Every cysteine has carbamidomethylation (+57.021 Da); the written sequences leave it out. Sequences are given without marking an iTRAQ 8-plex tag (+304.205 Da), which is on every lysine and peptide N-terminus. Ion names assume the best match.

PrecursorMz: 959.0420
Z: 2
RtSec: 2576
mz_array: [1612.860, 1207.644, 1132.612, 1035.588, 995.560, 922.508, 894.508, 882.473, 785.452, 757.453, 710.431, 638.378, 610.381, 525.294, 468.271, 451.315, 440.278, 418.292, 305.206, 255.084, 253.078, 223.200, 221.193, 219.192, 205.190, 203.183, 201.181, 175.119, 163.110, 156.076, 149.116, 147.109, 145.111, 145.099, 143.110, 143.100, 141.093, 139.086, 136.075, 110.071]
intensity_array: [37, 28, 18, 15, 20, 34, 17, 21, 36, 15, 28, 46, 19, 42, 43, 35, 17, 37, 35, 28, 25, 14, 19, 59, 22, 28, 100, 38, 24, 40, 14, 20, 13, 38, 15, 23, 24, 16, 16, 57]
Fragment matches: 110.07 imm. H, 136.08 imm. Y, 440.28 a1, 451.32 y1, 468.27 b1, 525.29 b2, 610.38 a3, 638.38 b3, 710.43 y4, 757.45 a4, 785.45 b4, 882.47 y6, 894.51 a5, 922.51 b5, 995.56 y7, 1035.59 b6, 1132.61 y8, 1207.64 b8
Hits:
- YGLFHLGDASTK (prob. 99%)
Molecular formula: C74[13C]14H137N21[15N]2O24
Monoisotopic mass: 1916.0617 Da
Precursor mass error: +4.0 ppm
Bonds covered: 8 of 11
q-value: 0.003
Observed mass: 1916.069 Da
Stretches of unproven order: G7-D8, A9-T11

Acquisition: Sample species: Penaeus vannamei. Sample details: material: hepatopancreas; treatment: white spot syndrome virus infection; time: 12 h post infection. The proteins underwent trypsin digestion. Source instrument: Q Exactive HF.